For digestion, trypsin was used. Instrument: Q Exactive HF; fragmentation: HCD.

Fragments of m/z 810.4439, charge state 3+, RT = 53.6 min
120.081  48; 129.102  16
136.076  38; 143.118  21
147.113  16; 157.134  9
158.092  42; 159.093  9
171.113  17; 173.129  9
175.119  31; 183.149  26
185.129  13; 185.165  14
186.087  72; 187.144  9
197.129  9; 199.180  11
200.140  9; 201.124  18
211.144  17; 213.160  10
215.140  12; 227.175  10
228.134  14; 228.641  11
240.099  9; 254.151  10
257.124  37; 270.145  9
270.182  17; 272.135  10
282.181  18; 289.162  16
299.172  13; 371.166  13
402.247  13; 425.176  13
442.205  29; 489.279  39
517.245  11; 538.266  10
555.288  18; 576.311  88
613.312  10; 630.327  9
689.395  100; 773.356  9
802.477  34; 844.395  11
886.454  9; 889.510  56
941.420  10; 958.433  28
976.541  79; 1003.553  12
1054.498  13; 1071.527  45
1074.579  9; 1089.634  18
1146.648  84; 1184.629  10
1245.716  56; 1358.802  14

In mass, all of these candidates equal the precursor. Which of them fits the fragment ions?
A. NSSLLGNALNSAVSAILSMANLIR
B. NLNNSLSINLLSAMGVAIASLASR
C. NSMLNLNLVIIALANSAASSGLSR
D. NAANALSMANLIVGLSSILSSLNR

NAANALSMANLIVGLSSILSSLNR, candidate D.

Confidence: 0.99
Peak labels: 143.118 = int GL-CO, 157.134 = int AL-CO, 158.092 = a(2), 171.113 = int GL, 173.129 = int LS-CO, 175.119 = y(1), 185.129 = int AL, 185.165 = int IV-CO, 186.087 = b(2), 199.180 = int LI-CO, 200.140 = int NL-CO, 201.124 = int LS, 213.160 = int IV, 227.175 = int LI, 228.134 = int NL, 240.099 = b(3)-NH3, 257.124 = b(3), 270.182 = int IVG, 272.135 = y(2)-NH3, 289.162 = y(2), 299.172 = int NAL, 371.166 = b(4), 402.247 = y(3), 425.176 = b(5)-NH3, 442.205 = b(5), 489.279 = y(4), 538.266 = b(6)-NH3, 555.288 = b(6), 576.311 = y(5), 689.395 = y(6), 773.356 = b(8), 802.477 = y(7), 844.395 = b(9), 889.510 = y(8), 941.420 = b(10)-NH3, 958.433 = b(10), 976.541 = y(9), 1054.498 = b(11)-NH3, 1071.527 = b(11), 1089.634 = y(10), 1146.648 = y(11), 1245.716 = y(12), 1358.802 = y(13)